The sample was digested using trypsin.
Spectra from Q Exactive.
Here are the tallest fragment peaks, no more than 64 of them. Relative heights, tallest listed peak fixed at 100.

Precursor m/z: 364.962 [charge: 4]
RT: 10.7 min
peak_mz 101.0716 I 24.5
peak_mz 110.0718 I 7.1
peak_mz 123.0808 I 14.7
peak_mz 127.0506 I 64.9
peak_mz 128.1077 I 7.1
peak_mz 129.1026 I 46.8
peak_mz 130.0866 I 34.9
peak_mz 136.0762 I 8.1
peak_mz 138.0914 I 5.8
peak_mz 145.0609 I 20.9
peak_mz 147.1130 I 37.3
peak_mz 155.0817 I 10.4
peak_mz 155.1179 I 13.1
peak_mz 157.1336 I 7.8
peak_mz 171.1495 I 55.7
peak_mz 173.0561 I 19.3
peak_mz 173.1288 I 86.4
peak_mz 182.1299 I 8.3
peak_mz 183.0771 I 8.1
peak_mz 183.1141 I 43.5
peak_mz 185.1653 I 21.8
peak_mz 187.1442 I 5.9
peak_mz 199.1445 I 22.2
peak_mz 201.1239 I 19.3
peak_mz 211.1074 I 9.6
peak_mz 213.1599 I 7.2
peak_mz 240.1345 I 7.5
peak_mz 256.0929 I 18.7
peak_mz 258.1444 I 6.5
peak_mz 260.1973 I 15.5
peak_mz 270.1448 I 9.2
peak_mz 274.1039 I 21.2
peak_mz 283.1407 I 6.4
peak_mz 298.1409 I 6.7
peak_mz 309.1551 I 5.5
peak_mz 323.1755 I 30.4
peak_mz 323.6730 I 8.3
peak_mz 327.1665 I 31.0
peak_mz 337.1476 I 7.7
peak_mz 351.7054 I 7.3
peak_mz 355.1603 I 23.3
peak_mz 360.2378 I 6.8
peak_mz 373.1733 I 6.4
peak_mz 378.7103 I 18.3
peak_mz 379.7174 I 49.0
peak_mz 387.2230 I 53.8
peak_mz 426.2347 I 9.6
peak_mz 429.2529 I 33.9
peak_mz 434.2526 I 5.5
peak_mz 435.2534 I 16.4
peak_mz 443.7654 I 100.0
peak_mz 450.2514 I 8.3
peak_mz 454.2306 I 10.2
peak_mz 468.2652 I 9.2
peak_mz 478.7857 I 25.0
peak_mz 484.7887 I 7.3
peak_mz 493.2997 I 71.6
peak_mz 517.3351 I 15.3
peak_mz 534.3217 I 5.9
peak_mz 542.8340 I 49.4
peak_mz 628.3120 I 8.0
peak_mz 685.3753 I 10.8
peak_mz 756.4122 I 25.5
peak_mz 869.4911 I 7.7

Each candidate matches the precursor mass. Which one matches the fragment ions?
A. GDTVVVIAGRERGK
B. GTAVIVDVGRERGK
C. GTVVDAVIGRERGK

A, namely GDTVVVIAGRERGK.

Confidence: very strong
Peak identities:
y(1)-H2O: 129.10
y(1)-NH3: 130.09
a(2): 145.06
y(1): 147.11
int VV-CO: 171.15
b(2): 173.06
int TV-CO: 173.13
int TV-H2O: 183.11
int VI-CO: 185.17
int VV: 199.14
int TV: 201.12
int VI: 213.16
b(3)-H2O: 256.09
b(3): 274.10
y(6)²⁺: 351.71
b(4)-H2O: 355.16
y(3): 360.24
b(4): 373.17
y(7)-NH3²⁺: 378.71
y(7)²⁺: 387.22
y(8)-NH3²⁺: 435.25
y(8)²⁺: 443.77
b(5)-H2O: 454.23
y(9)²⁺: 493.30
y(10)-NH3²⁺: 534.32
y(10)²⁺: 542.83
y(6)-NH3: 685.38
y(7)-NH3: 756.41
y(8)-NH3: 869.49